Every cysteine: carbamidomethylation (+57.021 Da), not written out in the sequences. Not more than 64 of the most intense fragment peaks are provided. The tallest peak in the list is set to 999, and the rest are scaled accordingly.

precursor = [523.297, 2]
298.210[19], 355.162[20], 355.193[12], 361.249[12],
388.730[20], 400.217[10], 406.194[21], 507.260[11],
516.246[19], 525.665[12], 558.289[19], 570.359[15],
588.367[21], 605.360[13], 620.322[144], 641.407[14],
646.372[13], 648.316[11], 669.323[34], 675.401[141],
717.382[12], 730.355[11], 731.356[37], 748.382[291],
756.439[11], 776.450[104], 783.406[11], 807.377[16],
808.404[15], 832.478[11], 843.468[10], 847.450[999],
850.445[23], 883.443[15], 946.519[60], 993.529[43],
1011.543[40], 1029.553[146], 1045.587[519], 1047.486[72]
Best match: VVVQK(hib)DSGK - 85%
Molecular formula: C45H80N12O16; Theoretical neutral mass: 1044.5815 Da; Backbone bonds with an ion: 5 of 8; Precursor neutral mass: 1044.579 Da; Order not shown by the fragments: D6-K9
Peak annotations:
y7	847.450
prec	1045.587
y6	748.382
y5	620.322
y8	946.519
y6-NH3	731.356
y4	406.194
b3	298.210

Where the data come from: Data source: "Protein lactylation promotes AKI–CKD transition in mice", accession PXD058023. Source organism: Mus musculus. Digestion of the proteins employed trypsin. Which instrument? timsTOF Pro. Where isotope peaks gave a fragment's charge, it was converted to its singly charged m/z.